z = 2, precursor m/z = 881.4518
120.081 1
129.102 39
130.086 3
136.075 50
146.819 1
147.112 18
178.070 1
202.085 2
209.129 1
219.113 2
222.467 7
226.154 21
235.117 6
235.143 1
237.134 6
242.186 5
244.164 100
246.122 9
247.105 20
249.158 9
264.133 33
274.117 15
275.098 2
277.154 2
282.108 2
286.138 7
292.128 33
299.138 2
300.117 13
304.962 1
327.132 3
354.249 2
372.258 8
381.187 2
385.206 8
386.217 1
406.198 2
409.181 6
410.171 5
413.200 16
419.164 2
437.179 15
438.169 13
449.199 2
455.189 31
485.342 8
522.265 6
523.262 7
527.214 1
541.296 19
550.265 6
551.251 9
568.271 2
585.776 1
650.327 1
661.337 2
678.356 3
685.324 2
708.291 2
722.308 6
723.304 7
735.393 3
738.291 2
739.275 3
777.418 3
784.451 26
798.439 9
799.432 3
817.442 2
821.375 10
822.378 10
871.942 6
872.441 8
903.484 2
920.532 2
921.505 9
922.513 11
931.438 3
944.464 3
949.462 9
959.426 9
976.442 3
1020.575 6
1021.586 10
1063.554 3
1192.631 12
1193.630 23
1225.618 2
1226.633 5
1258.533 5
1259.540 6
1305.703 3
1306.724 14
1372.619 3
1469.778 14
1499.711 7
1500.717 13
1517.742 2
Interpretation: (-17.03)-QYYIGDVRPSDLKPK (prob. 90%)
Modified residues: cyclisation to pyroglutamate on the N-terminus
Formula: C81H124N20O24
Bonds covered: 10 of 14
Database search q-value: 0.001
Source protein: Cytochrome b5 heme-binding domain-containing protein (Cyb5b, Q3TN44)
Position in protein: 89-103
Protein's organism: Mus musculus
Residues the ladder does not order: Q1-Y2, G5-D6, P9-D11
Interpreted peaks: y1 at 147.11, y2 at 244.16, y3 at 372.26, y4 at 485.34, y7 at 784.45, b2 at 275.10, b3 at 438.17, b4 at 551.25, b6 at 723.30, b7 at 822.38, y1-H2O at 129.10, y1-NH3 at 130.09, y2-H2O at 226.15, y3-H2O at 354.25, y12-H2O at 1306.72, y13-H2O at 1469.78, y13-H2O²⁺ at 735.39, y14-NH3²⁺ at 817.44, b11-H2O at 1259.54, b12-H2O at 1372.62, b13-H2O at 1500.72, a2 at 247.11, a3 at 410.17, p-H2O²⁺ at 872.44, int(PSD-H2O) at 282.11, int(IGD) at 286.14, int(PSD) at 300.12, int(IGDV) at 385.21, int(PSDL) at 413.20, int(YIGD) at 449.20, int(PSDLK) at 541.30, imm(Y) at 136.08

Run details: The sample under study is from Mus musculus. Recorded for this sample: material: male germ cells; fraction: fraction 3. The sample was digested using trypsin. The mass spectrometer used was Q Exactive HF, with HCD as the fragmentation method.